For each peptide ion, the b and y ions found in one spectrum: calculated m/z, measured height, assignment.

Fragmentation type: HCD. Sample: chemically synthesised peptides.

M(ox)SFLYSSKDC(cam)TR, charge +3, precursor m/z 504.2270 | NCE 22
peak 175.119 / 2 y_1
peak 235.075 / 23 b_2
peak 340.163 / 3 y_5(2+)
peak 382.143 / 12 b_3
peak 383.679 / 8 y_6(2+)
peak 427.195 / 37 y_7(2+)
peak 436.197 / 3 y_3
peak 508.727 / 100 y_8(2+)
peak 551.224 / 10 y_4
peak 565.269 / 75 y_9(2+)
peak 638.803 / 90 y_10(2+)
peak 679.319 / 3 y_5
peak 682.319 / 58 y_11(2+)
peak 766.351 / 2 y_6
peak 853.383 / 2 y_7

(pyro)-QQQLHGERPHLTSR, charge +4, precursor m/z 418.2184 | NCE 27
peak 175.119 / 3 y_1
peak 238.645 / 8 y_4(2+)
peak 240.098 / 27 b_2
peak 262.151 / 7 y_2
peak 351.525 / 18 y_9(3+)
peak 355.701 / 2 y_6(2+)
peak 363.199 / 33 y_3
peak 368.156 / 10 b_3
peak 397.211 / 100 y_10(3+)
peak 398.864 / 2 b_10(3+)
peak 433.751 / 3 y_7(2+)
peak 434.906 / 45 y_11(3+)
peak 470.241 / 1 b_12(3+)
peak 476.283 / 10 y_4
peak 477.592 / 20 y_12(3+)
peak 481.241 / 3 b_4
peak 498.273 / 4 y_8(2+)
peak 520.278 / 2 y_13(3+)
peak 526.783 / 53 y_9(2+)
peak 595.313 / 19 y_10(2+)
peak 597.792 / 13 b_10(2+)
peak 618.299 / 1 b_5
peak 651.855 / 1 y_11(2+)
peak 710.394 / 2 y_6

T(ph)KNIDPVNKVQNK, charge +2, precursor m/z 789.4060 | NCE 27
peak 261.156 / 14 y_2
peak 389.214 / 11 y_3
peak 488.283 / 9 y_4
peak 616.378 / 6 y_5
peak 634.852 / 17 y_11(2+)
peak 652.270 / 13 b_5
peak 698.899 / 12 y_12(2+)
peak 730.421 / 7 y_6
peak 926.542 / 100 y_8
peak 1041.569 / 28 y_9
peak 1154.653 / 25 y_10
peak 1268.696 / 31 y_11

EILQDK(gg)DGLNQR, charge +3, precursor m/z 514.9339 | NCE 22
peak 175.119 / 3 y_1
peak 243.134 / 15 b_2
peak 265.656 / 4 y_4(2+)
peak 294.167 / 6 y_5(2+)
peak 303.178 / 4 y_2
peak 351.680 / 5 y_6(2+)
peak 417.220 / 50 y_3
peak 472.749 / 21 y_7(2+)
peak 530.263 / 57 y_8(2+)
peak 587.326 / 26 y_5
peak 594.292 / 51 y_9(2+)
peak 599.304 / 5 b_5
peak 620.812 / 4 b_10(2+)
peak 650.834 / 100 y_10(2+)
peak 702.353 / 24 y_6
peak 1059.518 / 4 y_8

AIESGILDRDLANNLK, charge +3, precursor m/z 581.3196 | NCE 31
peak 147.113 / 7 y_1
peak 185.128 / 24 b_2
peak 260.197 / 4 y_2
peak 314.171 / 3 b_3
peak 374.240 / 2 y_3
peak 472.270 / 4 y_8(2+)
peak 488.283 / 2 y_4
peak 529.783 / 3 y_9(2+)
peak 559.320 / 3 y_5
peak 586.325 / 12 y_10(2+)
peak 642.867 / 3 y_11(2+)
peak 671.378 / 15 y_12(2+)
peak 714.894 / 45 y_13(2+)
peak 779.415 / 100 y_14(2+)
peak 835.957 / 2 y_15(2+)
peak 943.532 / 2 y_8
peak 1070.548 / 2 b_10

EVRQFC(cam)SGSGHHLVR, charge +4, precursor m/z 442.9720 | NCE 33
peak 175.119 / 43 y_1
peak 229.118 / 2 b_2
peak 262.669 / 21 y_4(2+)
peak 274.187 / 22 y_2
peak 288.160 / 2 y_8(3+)
peak 317.170 / 3 y_9(3+)
peak 330.677 / 2 b_5(2+)
peak 331.198 / 30 y_5(2+)
peak 359.709 / 14 y_6(2+)
peak 370.514 / 1 y_10(3+)
peak 385.219 / 6 b_3
peak 387.271 / 47 y_3
peak 403.225 / 28 y_7(2+)
peak 431.736 / 52 y_8(2+)
peak 475.252 / 100 y_9(2+)
peak 513.278 / 14 b_4
peak 514.257 / 32 y_13(3+)
peak 524.330 / 93 y_4
peak 555.267 / 16 y_10(2+)
peak 628.801 / 2 y_11(2+)
peak 660.346 / 16 b_5
peak 661.389 / 13 y_5
peak 718.411 / 12 y_6
peak 805.443 / 6 y_7
peak 862.464 / 8 y_8
peak 949.496 / 5 y_9

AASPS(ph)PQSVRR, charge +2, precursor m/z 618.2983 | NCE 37
peak 143.081 / 31 b_2
peak 175.119 / 76 y_1
peak 230.114 / 16 b_3
peak 371.720 / 100 y_6(2+)
peak 517.320 / 18 y_4
peak 742.432 / 37 y_6